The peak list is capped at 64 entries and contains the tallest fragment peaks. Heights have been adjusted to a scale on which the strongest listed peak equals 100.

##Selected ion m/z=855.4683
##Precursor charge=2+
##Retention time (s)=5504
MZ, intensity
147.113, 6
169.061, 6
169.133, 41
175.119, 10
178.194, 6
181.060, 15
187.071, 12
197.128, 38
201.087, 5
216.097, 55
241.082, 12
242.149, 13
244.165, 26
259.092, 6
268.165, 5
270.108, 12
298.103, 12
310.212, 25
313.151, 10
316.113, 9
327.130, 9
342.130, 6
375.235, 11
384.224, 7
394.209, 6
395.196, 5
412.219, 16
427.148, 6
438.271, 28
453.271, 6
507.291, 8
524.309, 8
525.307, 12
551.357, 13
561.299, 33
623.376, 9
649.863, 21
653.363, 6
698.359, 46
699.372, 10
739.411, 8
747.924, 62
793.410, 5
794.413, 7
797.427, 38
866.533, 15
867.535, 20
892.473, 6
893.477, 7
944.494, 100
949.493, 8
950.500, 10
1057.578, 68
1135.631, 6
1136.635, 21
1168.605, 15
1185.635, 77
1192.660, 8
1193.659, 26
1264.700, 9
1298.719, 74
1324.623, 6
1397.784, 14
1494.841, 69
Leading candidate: SQPVLQIFVHGESLR (near certain, 99%)
Modifications: none; Molecular formula: C77H124N22O22; Monoisotopic mass: 1708.9261 Da; Precursor mass error: -2.3 ppm; Cleavages seen: 11 of 14; Protein's organism: Homo sapiens; Neutral mass: 1708.922 Da; Order not shown by the fragments: S1-Q2, G11-E12, S13-L14
Ion assignments:
169.13 → int PV-CO
175.12 → y1
197.13 → int PV
216.10 → b2
242.15 → int LQ
310.21 → int PVL
313.15 → b3
375.24 → y3
384.22 → a4
394.21 → b4-H2O
395.20 → b4-NH3
412.22 → b4
438.27 → int QPVL
507.29 → b5-H2O
525.31 → b5
551.36 → int PVLQI
561.30 → y5
649.86 → y11 2+
653.36 → b6
698.36 → y6
739.41 → y13-NH3 2+
747.92 → y13 2+
797.43 → y7
944.49 → y8
1057.58 → y9
1168.61 → y10-NH3
1185.64 → y10
1298.72 → y11
1397.78 → y12
1494.84 → y13
Likely also present: EGEEAGPGDPLLEAVPK, 2+, precursor 854.42. Ions: y1 147.11, b2 187.07, y2 244.17, b3 316.11, y8 866.53, y11 1135.63, y12 1192.66

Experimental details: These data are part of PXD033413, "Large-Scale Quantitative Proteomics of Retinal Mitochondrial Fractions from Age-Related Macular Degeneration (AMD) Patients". Source species: Homo sapiens. Enzyme used for proteolysis: trypsin. Run on Orbitrap Fusion Lumos.